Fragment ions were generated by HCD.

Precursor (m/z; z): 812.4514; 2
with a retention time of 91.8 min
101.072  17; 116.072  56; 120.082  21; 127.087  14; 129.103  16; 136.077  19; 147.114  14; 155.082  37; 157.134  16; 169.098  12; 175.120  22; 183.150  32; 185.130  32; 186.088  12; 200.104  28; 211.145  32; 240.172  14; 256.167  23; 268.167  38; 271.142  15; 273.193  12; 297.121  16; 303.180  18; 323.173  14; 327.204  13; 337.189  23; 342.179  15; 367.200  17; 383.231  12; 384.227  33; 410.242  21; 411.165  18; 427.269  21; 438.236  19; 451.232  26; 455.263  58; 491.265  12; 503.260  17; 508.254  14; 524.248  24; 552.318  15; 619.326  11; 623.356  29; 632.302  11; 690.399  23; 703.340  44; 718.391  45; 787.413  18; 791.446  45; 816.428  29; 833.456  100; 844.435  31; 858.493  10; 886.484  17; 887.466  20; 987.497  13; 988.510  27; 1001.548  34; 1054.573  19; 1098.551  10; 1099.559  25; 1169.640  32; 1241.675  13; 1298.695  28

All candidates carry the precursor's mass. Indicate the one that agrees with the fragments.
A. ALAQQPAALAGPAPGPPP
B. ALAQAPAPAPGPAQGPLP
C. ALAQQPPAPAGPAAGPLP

B. The b and y ions that match come to 5 for A, 14 for B and 7 for C.

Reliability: confident, 99%
Marked peaks:
101.072 → immonium Q
116.072 → y1
127.087 → int(PG-28)
155.082 → int(PG)
157.134 → a2
169.098 → int(AP)
185.130 → b2
186.088 → int(QG)
200.104 → int(AQ)
211.145 → y2-18
256.167 → b3
268.167 → int(GPL)
271.142 → int(AQA)
323.173 → int(PAPG)
337.189 → int(APAP)
367.200 → b4-17
383.231 → y4
384.227 → b4
427.269 → a5
438.236 → b5-17
451.232 → int(PGPAQ)
455.263 → b5
491.265 → int(PAPAPG)
508.254 → int(PGPAQG)
552.318 → b6
623.356 → b7
791.446 → b9
816.428 → y9-17
833.456 → y9
887.466 → y10-17
1001.548 → y11
1169.640 → y13
1241.675 → b14
1298.695 → b15